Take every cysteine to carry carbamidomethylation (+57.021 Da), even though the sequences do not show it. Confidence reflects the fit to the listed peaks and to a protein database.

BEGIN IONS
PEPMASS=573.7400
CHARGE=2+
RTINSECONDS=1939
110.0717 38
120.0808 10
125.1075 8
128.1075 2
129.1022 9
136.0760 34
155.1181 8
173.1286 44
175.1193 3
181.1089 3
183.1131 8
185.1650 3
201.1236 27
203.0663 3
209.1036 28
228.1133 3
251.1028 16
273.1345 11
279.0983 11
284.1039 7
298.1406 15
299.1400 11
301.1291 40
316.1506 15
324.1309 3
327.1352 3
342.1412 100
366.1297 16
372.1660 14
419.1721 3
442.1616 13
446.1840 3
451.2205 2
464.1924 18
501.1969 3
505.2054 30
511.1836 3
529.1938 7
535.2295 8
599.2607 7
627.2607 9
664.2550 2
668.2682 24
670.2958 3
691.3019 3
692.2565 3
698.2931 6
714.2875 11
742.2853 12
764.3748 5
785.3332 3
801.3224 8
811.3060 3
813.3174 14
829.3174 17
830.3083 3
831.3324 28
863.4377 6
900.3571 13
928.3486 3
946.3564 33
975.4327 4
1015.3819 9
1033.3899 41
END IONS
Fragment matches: 342.1412 [y(3) +HAD], 505.2054 [y(4) +Y], 668.2682 [y(5) +Y], 831.3324 [y(6) +Y], 946.3564 [y(7) +D], 1033.3899 [y(8) +S], 201.1236 [b(2) +LS], 316.1506 [b(3) +D], 324.1309 [y(3)-18], 813.3174 [y(6)-18], 928.3486 [y(7)-18], 1015.3819 [y(8)-18], 183.1131 [b(2)-18], 298.1406 [b(3)-18], 173.1286 [a(2)], 181.1089 [int. HA-28], 203.0663 [int. SD], 209.1036 [int. HA], 251.1028 [int. DY-28], 273.1345 [int. YH-28], 279.0983 [int. DY], 299.1400 [int. YY-28], 301.1291 [int. YH], 327.1352 [int. YY], 366.1297 [int. SDY], 372.1660 [int. YHA], 442.1616 [int. DYY], 464.1924 [int. YYH], 529.1938 [int. SDYY], 535.2295 [int. YYHA], 627.2607 [int. YYYH], 110.0717 [imm H], 136.0760 [imm Y]
Candidate sequences:
- LSDYYYHAD | 0.99
PTMs: none; Monoisotopic mass: 1145.4666 Da; Order not shown by the fragments: H7-D9

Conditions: The origin of the sample is Homo sapiens. Fragmentation method: HCD.